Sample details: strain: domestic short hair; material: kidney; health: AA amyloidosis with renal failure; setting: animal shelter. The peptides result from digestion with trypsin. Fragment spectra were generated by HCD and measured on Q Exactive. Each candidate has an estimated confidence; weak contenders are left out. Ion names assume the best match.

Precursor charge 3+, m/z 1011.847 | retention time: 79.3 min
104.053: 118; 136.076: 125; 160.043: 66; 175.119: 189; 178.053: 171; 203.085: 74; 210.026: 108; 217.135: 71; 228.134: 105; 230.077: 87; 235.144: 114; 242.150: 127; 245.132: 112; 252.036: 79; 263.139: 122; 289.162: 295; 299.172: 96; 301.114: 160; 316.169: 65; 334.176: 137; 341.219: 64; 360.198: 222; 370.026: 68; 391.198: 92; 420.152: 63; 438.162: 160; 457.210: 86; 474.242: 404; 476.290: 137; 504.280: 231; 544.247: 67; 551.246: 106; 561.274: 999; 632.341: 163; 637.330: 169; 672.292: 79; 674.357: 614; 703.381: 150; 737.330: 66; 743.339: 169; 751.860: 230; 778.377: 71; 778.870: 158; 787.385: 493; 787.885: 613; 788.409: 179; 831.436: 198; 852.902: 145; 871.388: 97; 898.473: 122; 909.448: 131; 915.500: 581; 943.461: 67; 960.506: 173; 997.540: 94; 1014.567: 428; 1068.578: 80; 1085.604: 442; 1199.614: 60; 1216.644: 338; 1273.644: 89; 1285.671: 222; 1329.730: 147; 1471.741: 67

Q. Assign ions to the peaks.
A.
- 175.119: y(1)
- 289.162: y(2)
- 360.198: y(3)
- 474.242: y(4)
- 561.274: y(5)
- 674.357: y(6)
- 915.500: y(8)
- 1014.567: y(9)
- 1085.604: y(10)
- 1216.644: y(11)
- 1329.730: y(12)
- 263.139: b(2)
- 334.176: b(3)
- 391.198: b(4)
- 504.280: b(5)
- 632.341: b(6)
- 703.381: b(7)
- 831.436: b(8)
- 1273.644: b(13)
- 457.210: y(4)-NH3
- 544.247: y(5)-NH3
- 898.473: y(8)-NH3
- 997.540: y(9)-NH3
- 1068.578: y(10)-NH3
- 1199.614: y(11)-NH3
- 316.169: b(3)-H2O
- 235.144: a(2)
- 476.290: a(5)
- 203.085: internal AM
- 217.135: internal ML-CO
- 228.134: internal NI
- 230.077: internal ND
- 242.150: internal IQ
- 245.132: internal ML
- 299.172: internal GIQ
- 301.114: internal NDA
- 341.219: internal VQL
- 104.053: M immonium
- 136.076: Y immonium

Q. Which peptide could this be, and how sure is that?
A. YVAGIQAQGGTNINDAMLMAVQLLSNANR
Estimated confidence: high

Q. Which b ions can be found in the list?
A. b2, b3, b4, b5, b6, b7, b8 and b13.

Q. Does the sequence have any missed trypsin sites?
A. Missed sites: 0.

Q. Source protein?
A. Inter-alpha-trypsin inhibitor heavy chain 4 (ITIH4, A0ABI7XZM6), residues 394 to 422.

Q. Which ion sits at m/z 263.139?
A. What appears at m/z 263.139 is b(2), namely the first 2 residues (YV), charge 1+.